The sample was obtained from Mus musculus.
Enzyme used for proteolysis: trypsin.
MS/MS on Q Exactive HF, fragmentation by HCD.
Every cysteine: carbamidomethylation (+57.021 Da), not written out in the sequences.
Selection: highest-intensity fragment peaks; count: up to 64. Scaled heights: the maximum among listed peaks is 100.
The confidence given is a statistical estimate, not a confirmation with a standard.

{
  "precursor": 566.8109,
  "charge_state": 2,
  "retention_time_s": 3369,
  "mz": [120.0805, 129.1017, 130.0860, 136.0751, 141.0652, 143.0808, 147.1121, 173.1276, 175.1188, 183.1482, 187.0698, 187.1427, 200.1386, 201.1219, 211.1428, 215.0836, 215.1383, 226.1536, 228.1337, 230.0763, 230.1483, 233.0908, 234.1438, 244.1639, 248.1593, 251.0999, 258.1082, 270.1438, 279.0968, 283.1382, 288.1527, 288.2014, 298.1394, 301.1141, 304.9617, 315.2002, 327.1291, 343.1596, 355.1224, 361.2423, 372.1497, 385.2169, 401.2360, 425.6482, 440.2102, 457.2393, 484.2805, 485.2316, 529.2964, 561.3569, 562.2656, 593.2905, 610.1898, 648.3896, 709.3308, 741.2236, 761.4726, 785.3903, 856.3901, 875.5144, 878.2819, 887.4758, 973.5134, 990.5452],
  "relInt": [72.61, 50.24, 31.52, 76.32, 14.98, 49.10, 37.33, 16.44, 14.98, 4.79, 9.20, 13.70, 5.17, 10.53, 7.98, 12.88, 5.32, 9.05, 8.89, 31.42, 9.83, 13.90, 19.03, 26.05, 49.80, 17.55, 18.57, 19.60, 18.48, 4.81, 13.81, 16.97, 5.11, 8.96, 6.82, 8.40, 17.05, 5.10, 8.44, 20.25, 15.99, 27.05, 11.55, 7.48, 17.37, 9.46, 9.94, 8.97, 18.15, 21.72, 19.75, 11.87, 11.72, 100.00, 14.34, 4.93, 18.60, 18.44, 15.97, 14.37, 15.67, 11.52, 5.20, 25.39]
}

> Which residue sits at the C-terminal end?
Lysine, i.e. K.

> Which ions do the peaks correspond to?
129.10 y1-H2O, 130.09 y1-NH3, 143.08 b2, 147.11 y1, 230.15 y2-H2O, 248.16 y2, 258.11 b3, 270.14 int ISS-H2O, 288.15 int ISS, 301.11 int AN[Deamidated]N, 343.16 int N[Deamidated]NI, 355.12 b4-NH3, 361.24 y3, 372.15 b4, 401.24 int ISSL, 457.24 a5, 485.23 b5, 561.36 y5, 648.39 y6, 761.47 y7, 875.51 y8, 973.51 y9-NH3, 990.55 y9

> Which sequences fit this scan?
#1 AAN[Deamidated]NISSLLTK - 0.99

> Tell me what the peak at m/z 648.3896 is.
You are looking at y6 at m/z 648.3896, which corresponds to the last 6 residues (SSLLTK), charge 1+.

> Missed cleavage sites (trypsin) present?
No missed sites.